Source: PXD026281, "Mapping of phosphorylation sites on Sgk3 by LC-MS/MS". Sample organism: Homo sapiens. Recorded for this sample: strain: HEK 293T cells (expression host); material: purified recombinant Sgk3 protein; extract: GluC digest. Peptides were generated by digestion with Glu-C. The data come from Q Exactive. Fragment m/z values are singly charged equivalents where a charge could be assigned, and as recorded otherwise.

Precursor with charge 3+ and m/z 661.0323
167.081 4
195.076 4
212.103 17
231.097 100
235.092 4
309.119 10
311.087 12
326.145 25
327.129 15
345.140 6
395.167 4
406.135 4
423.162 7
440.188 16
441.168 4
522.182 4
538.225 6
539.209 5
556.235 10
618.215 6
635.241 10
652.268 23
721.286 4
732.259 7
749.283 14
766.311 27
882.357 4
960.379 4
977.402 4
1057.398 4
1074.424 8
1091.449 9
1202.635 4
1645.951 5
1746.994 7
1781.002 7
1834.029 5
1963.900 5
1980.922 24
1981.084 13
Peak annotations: 235.092 y2; 1202.635 b10-H2O; 1645.951 b14; 1746.994 b15; 1781.002 y15; 1834.029 b16; 1981.084 p
Matches:
1. AEKNERVQKHLKALTSE	0.90
Formula: C84H145N27O28; Mass error: -0.1 ppm; Bonds covered: 4 of 16; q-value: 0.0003; Taxon: Homo sapiens; Order not fixed by the main ion series: A1-E2, K3-L14